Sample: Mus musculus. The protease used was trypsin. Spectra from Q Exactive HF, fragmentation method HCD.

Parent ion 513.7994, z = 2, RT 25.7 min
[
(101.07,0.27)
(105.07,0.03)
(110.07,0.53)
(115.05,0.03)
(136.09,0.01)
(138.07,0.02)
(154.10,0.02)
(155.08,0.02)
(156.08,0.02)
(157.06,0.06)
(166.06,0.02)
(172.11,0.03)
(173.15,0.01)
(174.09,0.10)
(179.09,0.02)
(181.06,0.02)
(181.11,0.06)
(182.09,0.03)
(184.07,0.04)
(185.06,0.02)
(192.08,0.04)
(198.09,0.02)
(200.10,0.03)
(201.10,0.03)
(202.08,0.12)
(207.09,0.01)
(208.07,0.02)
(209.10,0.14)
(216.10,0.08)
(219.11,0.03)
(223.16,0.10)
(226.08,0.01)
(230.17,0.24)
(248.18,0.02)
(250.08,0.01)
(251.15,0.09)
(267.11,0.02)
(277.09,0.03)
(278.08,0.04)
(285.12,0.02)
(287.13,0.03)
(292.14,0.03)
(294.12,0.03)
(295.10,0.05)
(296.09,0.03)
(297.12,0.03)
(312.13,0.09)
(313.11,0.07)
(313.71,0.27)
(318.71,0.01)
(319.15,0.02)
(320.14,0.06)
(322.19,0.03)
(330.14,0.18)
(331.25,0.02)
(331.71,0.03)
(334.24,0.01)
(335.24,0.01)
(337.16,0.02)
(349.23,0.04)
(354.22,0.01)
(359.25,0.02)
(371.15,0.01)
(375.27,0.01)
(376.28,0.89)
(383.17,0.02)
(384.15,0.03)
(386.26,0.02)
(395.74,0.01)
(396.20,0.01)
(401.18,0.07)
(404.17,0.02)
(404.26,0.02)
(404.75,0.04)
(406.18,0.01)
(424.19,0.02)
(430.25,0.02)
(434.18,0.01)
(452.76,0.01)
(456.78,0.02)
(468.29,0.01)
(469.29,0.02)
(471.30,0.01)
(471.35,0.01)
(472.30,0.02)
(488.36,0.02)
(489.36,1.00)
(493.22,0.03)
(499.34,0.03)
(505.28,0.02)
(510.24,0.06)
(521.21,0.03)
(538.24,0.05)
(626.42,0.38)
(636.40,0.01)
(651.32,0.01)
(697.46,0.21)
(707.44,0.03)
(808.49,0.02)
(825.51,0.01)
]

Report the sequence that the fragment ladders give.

The neutral mass of the precursor (m/z 513.7994, 2+) is 1025.584 Da.

Starting from water plus a proton (19.018), the y series reads from the C-terminus:
y1 376.28: +357.26 = K(+229.16)
y2 489.36: +113.08 = L/I
y3 626.42: +137.06 = H
y4 697.46: +71.04 = A
y5 825.51: +128.05 = Q
From the final y ion to the full peptide (MH+): 201.08 = tentatively N + S, order unknown

The b series goes from the N-terminus, and its starting value is a proton (1.007):
b2 202.08: +201.07 = tentatively N + S, order unknown
b3 330.14: +128.06 = Q
b4 401.18: +71.04 = A
b5 538.24: +137.06 = H
b6 651.32: +113.08 = L/I
Final b -> MH+ less water: 357.26 = K(+229.16)

Combined: <201.07>QAHLK(tmt). These steps give only the mass of each gap. Each L may be isoleucine.

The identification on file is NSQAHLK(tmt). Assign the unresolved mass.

The gap of 201.07 is NS, calculated 201.075.
Its calculated mass is 1025.582 Da, and the precursor gives 1025.584.

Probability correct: 0.99
Explained peaks: 376.28 is y1 | 489.36 is y2 | 626.42 is y3 | 697.46 is y4 | 349.23 is y4++ | 825.51 is y5 | 456.78 is y6++ | 202.08 is b2 | 330.14 is b3 | 401.18 is b4 | 538.24 is b5 | 651.32 is b6 | 359.25 is y1-NH3 | 471.35 is y2-H2O | 808.49 is y5-NH3 | 404.75 is y5-NH3++ | 184.07 is b2-H2O | 185.06 is b2-NH3 | 312.13 is b3-H2O | 313.11 is b3-NH3 | 383.17 is b4-H2O | 384.15 is b4-NH3 | 521.21 is b5-NH3 | 174.09 is a2 | 510.24 is a5 | 505.28 is parent-NH3++ | 172.11 is int. QA-CO | 181.11 is int. AH-CO | 198.09 is int. SQ-H2O | 200.10 is int. QA | 209.10 is int. AH | 216.10 is int. SQ | 223.16 is int. HL-CO | 251.15 is int. HL | 287.13 is int. SQA | 322.19 is int. AHL | 337.16 is int. QAH | 424.19 is int. SQAH | 101.07 is Q immonium | 110.07 is H immonium | 230.17 is intact tag